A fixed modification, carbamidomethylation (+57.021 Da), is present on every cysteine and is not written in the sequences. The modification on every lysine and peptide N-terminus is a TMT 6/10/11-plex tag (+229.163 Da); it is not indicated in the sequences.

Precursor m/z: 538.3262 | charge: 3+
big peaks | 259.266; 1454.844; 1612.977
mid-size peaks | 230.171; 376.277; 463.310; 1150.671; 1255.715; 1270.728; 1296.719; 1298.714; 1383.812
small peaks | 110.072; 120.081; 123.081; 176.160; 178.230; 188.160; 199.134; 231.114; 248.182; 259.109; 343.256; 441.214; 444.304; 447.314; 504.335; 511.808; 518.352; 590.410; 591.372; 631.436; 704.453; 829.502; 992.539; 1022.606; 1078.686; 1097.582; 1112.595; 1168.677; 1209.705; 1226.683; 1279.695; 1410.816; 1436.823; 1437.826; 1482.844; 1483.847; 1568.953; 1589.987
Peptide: LTFPIVLDSK with a sodium ion in place of a proton (+21.982 Da); the site is not settled (40%)
Neutral mass: 1611.957 Da
Peak assignments:
376.277 y1 +K
463.310 y2 +S
1022.606 y7
511.808 y7 2+
1270.728 y9 +TF
343.256 b1 +L
444.304 b2 +T
591.372 b3 +F
1150.671 b8
1612.977 prec
120.081 Imm-F
230.171 intact tag

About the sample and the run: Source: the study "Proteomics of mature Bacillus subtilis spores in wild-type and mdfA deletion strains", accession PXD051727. Source organism: Bacillus subtilis PY79. Conditions of this sample: strain: PY79; material: mature spores; extract: high pH reversed-phase peptide fraction; fraction: 7. The protease here was trypsin. Instrument of acquisition: Orbitrap Fusion.